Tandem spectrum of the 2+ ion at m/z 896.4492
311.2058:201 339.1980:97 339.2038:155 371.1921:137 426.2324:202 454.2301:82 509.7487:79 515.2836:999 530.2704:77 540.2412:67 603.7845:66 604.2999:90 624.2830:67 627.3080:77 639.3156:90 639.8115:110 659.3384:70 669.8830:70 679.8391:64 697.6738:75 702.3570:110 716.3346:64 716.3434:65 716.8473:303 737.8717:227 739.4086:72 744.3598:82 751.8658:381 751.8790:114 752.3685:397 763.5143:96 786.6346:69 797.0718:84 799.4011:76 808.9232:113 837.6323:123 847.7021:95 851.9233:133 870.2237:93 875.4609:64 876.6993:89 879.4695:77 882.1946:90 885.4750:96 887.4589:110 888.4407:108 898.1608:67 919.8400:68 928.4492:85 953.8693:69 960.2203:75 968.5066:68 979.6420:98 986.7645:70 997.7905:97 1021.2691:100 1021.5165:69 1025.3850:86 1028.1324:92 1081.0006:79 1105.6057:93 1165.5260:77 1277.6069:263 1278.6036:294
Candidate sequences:
1) DALANAAGHLDDLPGALSA - probable
Molecular formula: C76H122N22O28
Mass error: +2.2 ppm
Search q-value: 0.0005
Observed mass: 1790.884 Da
Stretches of unproven order: D1-A4, N5-A7, G8-L13, P14-G15, L17-S18
Fragment ions: 339.20: int. LPGA; 371.19: b4; 426.23: int. PGALS; 515.28: y6; 627.31: b7; 639.32: b13++; 639.81: b13++ isotope; 702.36: y15-H2O++; 716.34: b15++; 737.87: y16-H2O++; 751.87: b16++; 752.37: b16++ isotope; 799.40: b17-H2O++; 851.92: b18++; 1277.61: b13; 1278.60: b13 isotope

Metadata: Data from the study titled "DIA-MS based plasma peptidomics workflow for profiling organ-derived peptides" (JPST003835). Species: Mus musculus. The sample: material: plasma; extract: endogenous peptide extract. Data were acquired on peptides that had not been treated with a protease. Analysis was carried out on timsTOF HT.